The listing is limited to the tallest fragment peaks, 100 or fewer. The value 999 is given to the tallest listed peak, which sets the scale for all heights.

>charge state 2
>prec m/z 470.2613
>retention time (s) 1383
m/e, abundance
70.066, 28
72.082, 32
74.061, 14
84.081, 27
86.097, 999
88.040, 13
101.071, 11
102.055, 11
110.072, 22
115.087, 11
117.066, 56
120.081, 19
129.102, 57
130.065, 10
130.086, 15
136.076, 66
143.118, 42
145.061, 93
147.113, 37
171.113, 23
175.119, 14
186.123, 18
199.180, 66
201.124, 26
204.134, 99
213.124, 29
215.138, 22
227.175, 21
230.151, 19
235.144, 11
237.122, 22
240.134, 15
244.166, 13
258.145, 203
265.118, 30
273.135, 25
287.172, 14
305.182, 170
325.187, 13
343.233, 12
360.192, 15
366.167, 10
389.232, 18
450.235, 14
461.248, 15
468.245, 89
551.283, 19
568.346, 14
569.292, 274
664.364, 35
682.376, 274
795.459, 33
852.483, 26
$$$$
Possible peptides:
1) SGLLTYTGK (confidence 99%)
Modifications: none
Theoretical neutral mass: 938.5073 Da
Explained intensity: 89%
Cleavages seen: 8 of 8
Protein: NADH-cytochrome b5 reductase 1 (CYB5R1, Q9UHQ9)
Protein positions: 150-158
Organism: Homo sapiens
Neutral mass: 938.508 Da
Fragment annotation: immonium T at 74.061, immonium K-NH3 at 84.081, immonium L/I at 86.097, a2 at 117.066, y1-H2O at 129.102, y1-NH3 at 130.086, immonium Y at 136.076, internal-GL-CO at 143.118, b2 at 145.061, y1 at 147.113, internal-GL at 171.113, y2-H2O at 186.123, internal-LL-CO at 199.180, y2 at 204.134, internal-LT at 215.138, internal-LL at 227.175, a3 at 230.151, internal-TY-CO at 237.122, b3-H2O at 240.134, b3 at 258.145, internal-TY at 265.118, y3-H2O at 287.172, y3 at 305.182, internal-TYT at 366.167, y7-H2O++ at 389.232, y4-H2O at 450.235, y4 at 468.245, y5-H2O at 551.283, y5 at 569.292, y6-H2O at 664.364, y6 at 682.376, y7 at 795.459, y8 at 852.483

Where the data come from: Sample organism: Homo sapiens. The sample: run type: fraction series; strain: MHCC97H; material: cells; health: hepatocellular carcinoma; method: Q Exactive, data-dependent LC-MS/MS; fraction: fraction 5. MS2 fragmentation method: HCD.